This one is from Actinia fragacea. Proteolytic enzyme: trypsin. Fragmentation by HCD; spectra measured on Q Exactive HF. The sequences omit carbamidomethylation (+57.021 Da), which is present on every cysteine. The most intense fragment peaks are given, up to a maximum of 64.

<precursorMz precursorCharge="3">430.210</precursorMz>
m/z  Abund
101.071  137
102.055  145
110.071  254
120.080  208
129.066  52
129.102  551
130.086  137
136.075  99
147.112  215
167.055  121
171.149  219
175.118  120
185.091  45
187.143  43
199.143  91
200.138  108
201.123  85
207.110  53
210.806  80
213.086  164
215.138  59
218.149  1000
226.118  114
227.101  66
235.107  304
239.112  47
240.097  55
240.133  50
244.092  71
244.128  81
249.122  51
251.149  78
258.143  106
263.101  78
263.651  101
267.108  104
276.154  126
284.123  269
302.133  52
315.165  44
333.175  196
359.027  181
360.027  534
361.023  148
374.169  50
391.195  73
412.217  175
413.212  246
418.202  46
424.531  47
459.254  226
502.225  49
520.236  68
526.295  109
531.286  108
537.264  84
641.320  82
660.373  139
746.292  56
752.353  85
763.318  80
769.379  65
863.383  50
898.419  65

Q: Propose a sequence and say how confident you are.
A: KDFEQDLHEK (prob. 0.99)

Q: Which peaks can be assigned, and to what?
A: 101.071 (immonium Q), 102.055 (immonium E), 110.071 (immonium H), 120.080 (immonium F), 129.102 (y1-H2O), 130.086 (y1-NH3), 147.112 (y1), 207.110 (y3 2+), 226.118 (b2-H2O), 227.101 (b2-NH3), 244.128 (b2), 258.143 (y2-H2O), 263.651 (y4 2+), 276.154 (y2), 374.169 (b3-NH3), 391.195 (b3), 413.212 (y3), 424.531 (parent-NH3 3+), 502.225 (b4-H2O), 520.236 (b4), 526.295 (y4), 641.320 (y5), 746.292 (b6-NH3), 752.353 (y6-NH3), 763.318 (b6), 769.379 (y6), 898.419 (y7)

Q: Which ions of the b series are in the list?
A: b2, b3, b4 and b6.

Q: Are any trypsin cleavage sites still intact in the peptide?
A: 1, namely after K1.

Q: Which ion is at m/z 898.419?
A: At m/z 898.419: y7, corresponding to the last 7 residues (EQDLHEK), charge 1+.